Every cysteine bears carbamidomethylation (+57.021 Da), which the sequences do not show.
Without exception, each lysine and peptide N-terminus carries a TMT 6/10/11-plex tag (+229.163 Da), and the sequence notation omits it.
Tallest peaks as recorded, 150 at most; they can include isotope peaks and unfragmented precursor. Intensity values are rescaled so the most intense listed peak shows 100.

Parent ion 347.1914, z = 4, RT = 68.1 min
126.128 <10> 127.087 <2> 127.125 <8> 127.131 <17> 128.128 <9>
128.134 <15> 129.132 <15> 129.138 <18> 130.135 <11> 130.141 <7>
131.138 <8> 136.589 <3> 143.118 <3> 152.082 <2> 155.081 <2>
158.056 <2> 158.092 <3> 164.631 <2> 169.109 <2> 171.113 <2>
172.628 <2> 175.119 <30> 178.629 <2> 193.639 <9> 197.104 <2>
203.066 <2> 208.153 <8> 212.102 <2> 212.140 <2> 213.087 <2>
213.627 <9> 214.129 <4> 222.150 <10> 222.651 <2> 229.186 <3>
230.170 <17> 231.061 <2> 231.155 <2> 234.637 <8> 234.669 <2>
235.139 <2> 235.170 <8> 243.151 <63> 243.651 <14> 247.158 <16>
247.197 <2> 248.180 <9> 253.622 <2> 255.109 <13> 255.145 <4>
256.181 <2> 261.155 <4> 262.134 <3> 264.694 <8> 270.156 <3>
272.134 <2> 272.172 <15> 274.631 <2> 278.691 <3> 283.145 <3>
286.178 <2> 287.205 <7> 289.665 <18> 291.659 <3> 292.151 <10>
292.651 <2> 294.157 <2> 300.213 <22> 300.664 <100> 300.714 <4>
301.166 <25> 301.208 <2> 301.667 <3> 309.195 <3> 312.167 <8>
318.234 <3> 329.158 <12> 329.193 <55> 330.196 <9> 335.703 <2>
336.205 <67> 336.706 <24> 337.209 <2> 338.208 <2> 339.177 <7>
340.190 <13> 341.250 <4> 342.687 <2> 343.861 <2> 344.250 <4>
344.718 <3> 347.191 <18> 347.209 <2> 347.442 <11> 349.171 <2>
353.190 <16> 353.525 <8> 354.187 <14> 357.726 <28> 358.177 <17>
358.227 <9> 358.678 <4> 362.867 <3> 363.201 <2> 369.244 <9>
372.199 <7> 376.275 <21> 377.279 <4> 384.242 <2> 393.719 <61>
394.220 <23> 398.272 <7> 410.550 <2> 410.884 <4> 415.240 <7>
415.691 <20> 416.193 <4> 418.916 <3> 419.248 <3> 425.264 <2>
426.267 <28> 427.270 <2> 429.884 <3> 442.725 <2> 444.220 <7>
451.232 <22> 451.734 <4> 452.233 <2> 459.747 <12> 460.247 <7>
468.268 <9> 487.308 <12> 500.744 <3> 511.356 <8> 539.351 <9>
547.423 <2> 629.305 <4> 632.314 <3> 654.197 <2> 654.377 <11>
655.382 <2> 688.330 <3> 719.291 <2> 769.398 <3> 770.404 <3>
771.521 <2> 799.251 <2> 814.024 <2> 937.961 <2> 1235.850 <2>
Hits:
1. RGLDDDRGPR | 0.99
Mods: only the fixed ones; Monoisotopic mass: 1384.7374 Da; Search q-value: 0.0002; Protein match: Eukaryotic translation initiation factor 3 subunit A (EIF3A, Q14152); Location: 1071-1080; Measured neutral mass: 1384.736 Da; Stretches of unproven order: none
Peak identities:
y1: 175.119
y2: 272.172
y2++: 136.589
y3: 329.193
y4++: 243.151
y5++: 300.664
y6++: 358.177
y7++: 415.691
y9++: 500.744
b1++: 193.639
b2++: 222.150
b3++: 278.691
b4++: 336.205
b5++: 393.719
b6++: 451.232
b7+++: 353.190
b8+++: 372.199
y1-NH3: 158.092
y2-NH3: 255.145
y3-NH3: 312.167
y4-NH3: 468.268
y4-NH3++: 234.637
y5-H2O++: 291.659
y5-NH3++: 292.151
y6-H2O++: 349.171
b2-NH3: 426.267
b3-NH3: 539.351
b4-NH3: 654.377
b5-NH3: 769.398
prec-H2O++++: 342.687
prec++++: 347.191
int. GP-CO: 127.087
int. GL-CO: 143.118
int. GP: 155.081
int. GL: 171.113
int. DD-CO: 203.066
int. RG: 214.129
int. DD: 231.061
int. DR: 272.134
int. DRG: 329.158
tag ion: 230.170
reporter: 126.128
reporter: 127.125
reporter: 127.131
reporter: 128.128
reporter: 128.134
reporter: 129.132
reporter: 129.138
reporter: 130.135
reporter: 130.141
reporter: 131.138
b2++ isotope: 222.651
y4-NH3++ isotope: 235.139
y4++ isotope: 243.651
y5-NH3++ isotope: 292.651
y5++ isotope: 301.166
y5++ 2nd isotope: 301.667
y3 isotope: 330.196
b4++ isotope: 336.706
b4++ 2nd isotope: 337.209
prec++++ isotope: 347.442
b7+++ isotope: 353.525
y6++ isotope: 358.678
b5++ isotope: 394.220
y7++ isotope: 416.193
b2-NH3 isotope: 427.270
b6++ isotope: 451.734
b6++ 2nd isotope: 452.233
b4-NH3 isotope: 655.382

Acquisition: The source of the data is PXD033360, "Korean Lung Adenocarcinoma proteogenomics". Taxonomy: Homo sapiens. Experimental condition: material: lung tissue; clinical group: never-smoker lung adenocarcinoma without EGFR or ALK alteration; extract: tryptic peptides, high-pH reversed-phase fraction, global proteome; fraction: 17. Digestion protease: trypsin. Spectra were acquired by HCD fragmentation; the instrument was Q Exactive.